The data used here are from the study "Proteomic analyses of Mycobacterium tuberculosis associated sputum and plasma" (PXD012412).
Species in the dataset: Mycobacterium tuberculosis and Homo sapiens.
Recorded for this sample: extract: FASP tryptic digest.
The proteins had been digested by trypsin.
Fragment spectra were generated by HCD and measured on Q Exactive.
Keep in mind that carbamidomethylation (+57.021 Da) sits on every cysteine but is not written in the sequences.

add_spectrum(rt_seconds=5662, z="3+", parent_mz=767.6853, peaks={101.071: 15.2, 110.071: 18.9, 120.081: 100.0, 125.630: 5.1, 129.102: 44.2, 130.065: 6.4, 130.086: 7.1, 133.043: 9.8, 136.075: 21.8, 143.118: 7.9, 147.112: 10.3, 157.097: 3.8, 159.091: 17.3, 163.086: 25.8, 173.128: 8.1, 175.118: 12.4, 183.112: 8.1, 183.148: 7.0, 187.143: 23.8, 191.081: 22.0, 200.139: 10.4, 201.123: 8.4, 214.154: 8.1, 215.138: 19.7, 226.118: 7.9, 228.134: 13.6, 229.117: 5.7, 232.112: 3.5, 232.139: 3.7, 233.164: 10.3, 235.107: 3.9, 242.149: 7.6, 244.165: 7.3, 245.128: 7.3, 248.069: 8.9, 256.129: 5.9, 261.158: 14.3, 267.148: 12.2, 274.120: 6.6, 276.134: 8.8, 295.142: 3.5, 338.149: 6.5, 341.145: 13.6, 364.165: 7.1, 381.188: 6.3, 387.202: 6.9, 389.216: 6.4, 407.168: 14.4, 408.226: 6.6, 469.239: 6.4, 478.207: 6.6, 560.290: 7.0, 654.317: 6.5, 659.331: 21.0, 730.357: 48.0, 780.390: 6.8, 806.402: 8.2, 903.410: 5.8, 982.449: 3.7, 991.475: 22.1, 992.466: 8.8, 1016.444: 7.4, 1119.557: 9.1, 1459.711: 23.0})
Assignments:
* 175.12 = y1
* 659.33 = y5
* 806.40 = y6
* 991.48 = y8
* 1119.56 = y9
* 560.29 = y9^2+
* 1459.71 = y13
* 730.36 = y13^2+
* 903.41 = y16^2+
* 982.45 = y18^2+
* 191.08 = b1
* 338.15 = b2
* 407.17 = b3-H2O
* 478.21 = b4-H2O
* 163.09 = a1
* 200.14 = internal NL-CO
* 226.12 = internal PGA
* 228.13 = internal NL
* 235.11 = internal FS
* 245.13 = internal FP
* 248.07 = internal SC
* 274.12 = internal LC
* 276.13 = internal QF
* 341.15 = internal PGAD
* 469.24 = internal PGADK
* 101.07 = immonium Q
* 120.08 = immonium F
* 133.04 = immonium C(cam)
ID: [Carbamyl]-FFSASCVPGADKGQFPNLCR, probability 0.40